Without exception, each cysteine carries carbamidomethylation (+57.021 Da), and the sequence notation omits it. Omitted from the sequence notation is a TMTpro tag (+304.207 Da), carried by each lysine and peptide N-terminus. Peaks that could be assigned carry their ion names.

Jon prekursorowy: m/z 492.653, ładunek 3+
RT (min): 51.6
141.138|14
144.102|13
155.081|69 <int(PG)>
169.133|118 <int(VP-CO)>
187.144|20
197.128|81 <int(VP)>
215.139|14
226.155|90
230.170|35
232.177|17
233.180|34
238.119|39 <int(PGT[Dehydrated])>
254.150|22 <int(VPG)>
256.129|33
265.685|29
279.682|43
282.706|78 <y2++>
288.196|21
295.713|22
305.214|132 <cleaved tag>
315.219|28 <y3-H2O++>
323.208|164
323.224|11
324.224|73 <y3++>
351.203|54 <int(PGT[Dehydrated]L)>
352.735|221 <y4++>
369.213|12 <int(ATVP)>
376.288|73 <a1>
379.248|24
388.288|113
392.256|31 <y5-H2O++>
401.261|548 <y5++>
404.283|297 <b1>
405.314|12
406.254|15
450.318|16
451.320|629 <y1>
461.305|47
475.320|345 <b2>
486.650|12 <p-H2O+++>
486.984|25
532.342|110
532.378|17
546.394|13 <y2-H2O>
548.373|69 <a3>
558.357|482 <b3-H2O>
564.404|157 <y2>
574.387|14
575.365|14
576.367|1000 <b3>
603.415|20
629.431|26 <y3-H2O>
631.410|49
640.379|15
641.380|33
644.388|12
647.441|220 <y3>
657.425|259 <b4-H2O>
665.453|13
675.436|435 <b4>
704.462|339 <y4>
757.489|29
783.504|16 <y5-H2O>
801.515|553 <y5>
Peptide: VATVPGT[Dehydrated]LK (prob. 90%)
Modifications: dehydration on T7
Calculated monoisotopic mass: 1474.9368 Da
Matched intensity: 85%
Backbone bonds with an ion: 8 of 8
From protein: Large ribosomal subunit protein uL30 (Rpl7, P14148)
Residues: 11-19
Protein's organism: Mus musculus
Residues the ladder does not order: none

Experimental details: Sample species: Mus musculus. Conditions of this sample: extract: streptavidin-enriched biotinylated proteins; fraction: fraction 10. Digest: trypsin. Fragmentation by HCD.